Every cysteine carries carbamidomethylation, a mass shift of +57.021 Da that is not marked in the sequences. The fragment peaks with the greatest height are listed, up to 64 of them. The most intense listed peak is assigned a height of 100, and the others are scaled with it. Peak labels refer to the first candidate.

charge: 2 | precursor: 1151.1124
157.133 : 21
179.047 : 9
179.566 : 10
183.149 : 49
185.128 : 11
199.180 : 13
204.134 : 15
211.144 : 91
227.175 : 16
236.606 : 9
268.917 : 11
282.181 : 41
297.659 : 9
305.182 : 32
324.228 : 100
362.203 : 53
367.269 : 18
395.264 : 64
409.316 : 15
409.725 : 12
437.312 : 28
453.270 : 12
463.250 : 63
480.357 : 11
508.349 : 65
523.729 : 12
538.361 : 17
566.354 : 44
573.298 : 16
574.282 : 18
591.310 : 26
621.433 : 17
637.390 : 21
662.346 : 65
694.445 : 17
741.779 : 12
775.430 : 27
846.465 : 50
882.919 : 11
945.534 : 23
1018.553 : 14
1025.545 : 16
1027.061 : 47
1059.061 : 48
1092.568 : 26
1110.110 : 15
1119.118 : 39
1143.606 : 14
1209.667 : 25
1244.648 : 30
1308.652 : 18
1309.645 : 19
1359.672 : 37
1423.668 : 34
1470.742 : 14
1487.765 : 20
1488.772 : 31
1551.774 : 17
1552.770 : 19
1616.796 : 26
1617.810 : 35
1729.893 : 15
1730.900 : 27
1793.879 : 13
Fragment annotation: 204.134 y2 +GK | 305.182 y3 +T | 362.203 y4 +G | 463.250 y5 +T | 591.310 y6 +Q | 662.346 y7 +A | 775.430 y8 +L | 846.465 y9 +A | 945.534 y10 +V | 1092.568 y11 +M[Oxidation] | 1308.652 y13 +TD | 1423.668 y14 +D | 1551.774 y15 +K | 1793.879 y17 +LE | 1059.061 y20^2 +PLL | 185.128 b2 +AI | 282.181 b3 +P | 395.264 b4 +L | 508.349 b5 +L | 621.433 b6 +L | 1209.667 b11 | 573.298 y6-18 | 574.282 y6-17 | 1143.606 y12-64 | 1244.648 y13-64 | 1359.672 y14-64 | 1487.765 y15-64 | 1729.893 y17-64 | 1027.061 y20-64^2 | 157.133 a2 | 367.269 a4 | 480.357 a5 | 1119.118 parent-64^2 | 183.149 int. IP-28 | 199.180 int. LL-28 | 211.144 int. IP | 227.175 int. LL | 324.228 int. IPL | 437.312 int. IPLL | 566.354 int. PLLLE | 694.445 int. PLLLEK | 1309.645 y13 13C | 1488.772 y15-64 13C | 1552.770 y15 13C | 1730.900 y17-64 13C
Peptide call: AIPLLLEKDTDM[Oxidation]VALAQTGTGK
Certainty: 90%
Competing matches: -
PTMs: oxidation on M12
Matched intensity: 84%
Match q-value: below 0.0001
Taxon: Flavobacterium johnsoniae

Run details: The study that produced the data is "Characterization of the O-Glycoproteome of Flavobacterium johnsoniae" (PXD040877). Derived from Flavobacterium johnsoniae UW101. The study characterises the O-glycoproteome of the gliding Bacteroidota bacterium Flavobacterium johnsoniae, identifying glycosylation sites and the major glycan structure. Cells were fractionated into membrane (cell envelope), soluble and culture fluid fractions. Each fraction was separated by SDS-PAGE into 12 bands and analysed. Conditions of this sample: strain: UW101; extract: SDS-PAGE gel bands, trypsin digest. The digesting enzyme was trypsin. Mass spectrometer: Orbitrap Fusion Lumos.